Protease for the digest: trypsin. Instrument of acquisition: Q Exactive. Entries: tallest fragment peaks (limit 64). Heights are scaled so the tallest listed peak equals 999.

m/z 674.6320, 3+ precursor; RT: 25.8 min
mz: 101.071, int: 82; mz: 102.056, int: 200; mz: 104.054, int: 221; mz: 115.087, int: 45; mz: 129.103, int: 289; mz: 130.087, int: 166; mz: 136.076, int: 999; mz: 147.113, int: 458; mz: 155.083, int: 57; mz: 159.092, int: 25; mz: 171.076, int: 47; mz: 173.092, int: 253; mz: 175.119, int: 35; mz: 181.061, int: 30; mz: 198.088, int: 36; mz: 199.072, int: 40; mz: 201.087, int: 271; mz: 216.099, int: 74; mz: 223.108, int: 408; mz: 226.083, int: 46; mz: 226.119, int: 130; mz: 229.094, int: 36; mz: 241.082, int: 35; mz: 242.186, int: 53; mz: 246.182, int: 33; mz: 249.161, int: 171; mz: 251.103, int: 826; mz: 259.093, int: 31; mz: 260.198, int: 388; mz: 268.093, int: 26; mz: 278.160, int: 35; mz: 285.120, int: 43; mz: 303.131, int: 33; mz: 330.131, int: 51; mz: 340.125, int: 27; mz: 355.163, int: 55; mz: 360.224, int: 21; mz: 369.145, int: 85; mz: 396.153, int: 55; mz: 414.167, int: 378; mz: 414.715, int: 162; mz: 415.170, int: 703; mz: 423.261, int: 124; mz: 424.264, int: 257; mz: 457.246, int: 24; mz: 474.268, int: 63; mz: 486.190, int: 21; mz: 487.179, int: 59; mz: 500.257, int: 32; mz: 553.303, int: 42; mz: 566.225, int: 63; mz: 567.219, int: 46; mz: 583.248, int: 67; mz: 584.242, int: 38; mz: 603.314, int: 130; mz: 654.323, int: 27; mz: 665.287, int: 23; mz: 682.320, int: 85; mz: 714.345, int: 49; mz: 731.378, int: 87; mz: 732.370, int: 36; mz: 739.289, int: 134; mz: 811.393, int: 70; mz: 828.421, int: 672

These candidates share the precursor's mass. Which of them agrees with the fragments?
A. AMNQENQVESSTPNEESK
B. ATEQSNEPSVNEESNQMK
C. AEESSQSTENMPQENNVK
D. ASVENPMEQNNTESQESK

Best fit: C
Totals of matched b and y ions: 1 for A, 2 for B, 9 for C and 1 for D.

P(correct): 0.99
Fragment ions:
y1: 147.113
y2: 246.182
y3: 360.224
y4: 474.268
y5: 603.314
y7: 828.421
y7++: 414.715
b2: 201.087
b3: 330.131
y1-H2O: 129.103
y1-NH3: 130.087
y4-NH3: 457.246
y6-NH3: 714.345
y7-NH3: 811.393
a2: 173.092
internal SSQ-H2O: 285.120
internal SSQ: 303.131
internal PQE: 355.163
internal PQENN: 583.248
internal PQENNV: 682.320
imm Q: 101.071
imm E: 102.056
imm M: 104.054